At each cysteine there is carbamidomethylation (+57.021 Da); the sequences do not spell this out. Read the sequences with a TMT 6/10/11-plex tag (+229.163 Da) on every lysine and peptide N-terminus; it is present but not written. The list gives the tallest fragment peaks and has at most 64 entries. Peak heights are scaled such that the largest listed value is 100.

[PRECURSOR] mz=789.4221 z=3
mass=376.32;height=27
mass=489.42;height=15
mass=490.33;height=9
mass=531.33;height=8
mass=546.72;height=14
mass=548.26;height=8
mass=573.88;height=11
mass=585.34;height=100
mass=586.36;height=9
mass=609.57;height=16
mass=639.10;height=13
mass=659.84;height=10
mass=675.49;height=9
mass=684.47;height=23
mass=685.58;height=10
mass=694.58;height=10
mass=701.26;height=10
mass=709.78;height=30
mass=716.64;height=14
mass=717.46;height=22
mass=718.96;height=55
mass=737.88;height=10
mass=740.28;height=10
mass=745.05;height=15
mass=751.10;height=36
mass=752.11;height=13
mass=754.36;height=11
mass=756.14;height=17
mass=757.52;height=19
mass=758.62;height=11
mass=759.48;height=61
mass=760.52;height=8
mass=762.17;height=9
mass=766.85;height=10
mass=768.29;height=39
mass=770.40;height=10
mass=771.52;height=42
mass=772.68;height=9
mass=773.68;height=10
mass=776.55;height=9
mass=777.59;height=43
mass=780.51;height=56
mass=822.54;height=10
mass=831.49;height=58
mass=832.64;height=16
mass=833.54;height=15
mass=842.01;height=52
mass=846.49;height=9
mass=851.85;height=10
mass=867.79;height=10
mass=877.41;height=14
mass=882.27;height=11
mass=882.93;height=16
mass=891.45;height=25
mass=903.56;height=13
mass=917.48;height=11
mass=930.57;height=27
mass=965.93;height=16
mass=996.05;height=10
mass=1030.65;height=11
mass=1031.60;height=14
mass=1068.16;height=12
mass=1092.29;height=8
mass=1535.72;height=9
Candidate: FIGAVNNM[Oxidation]DQTVM[Oxidation]VPSLLR
Estimated confidence: 99%
Mods: oxidation on M8 and oxidation on M13
Molecular formula: C100[13C]4H173N26[15N]O31S2
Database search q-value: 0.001
Protein match: Mid1-interacting protein 1 (MID1IP1, Q9NPA3)
Residues: 21-39
Organism: Homo sapiens
What each peak is:
| m/z | ion |
|---|---|
| 585.34 | y(5) |
| 586.36 | y(5) isotope |
| 684.47 | y(6) |
| 685.58 | y(6) isotope |
| 709.78 | b(11)-H2O++ |
| 717.46 | b(5) |
| 718.96 | b(11)++ |
| 759.48 | b(12)-H2O++ or y(13)-H2O++ |
| 768.29 | y(13)++ or b(12)++ |
| 831.49 | y(7) or b(6) |
| 842.01 | b(13)++ |
| 891.45 | b(14)++ |
| 930.57 | y(8) |
| 1031.60 | y(9) |
| 1535.72 | y(13) or b(12) |

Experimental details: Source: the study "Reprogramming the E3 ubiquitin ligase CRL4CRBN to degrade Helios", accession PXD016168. Sample organism: Homo sapiens. Conditions of this sample: run type: fraction series; strain: Jurkat; material: cells; health: T-cell acute lymphoblastic leukemia cell line; time: 4 hours; tmt channels: vehicle (DMSO) x3, ALV1 1 µM, ALV2 1 µM; fraction: 7. Protease used: trypsin. Tandem mass spectra were obtained on Orbitrap Fusion Lumos by means of CID fragmentation. Low-resolution MS/MS; allow 0.5 m/z on fragment masses.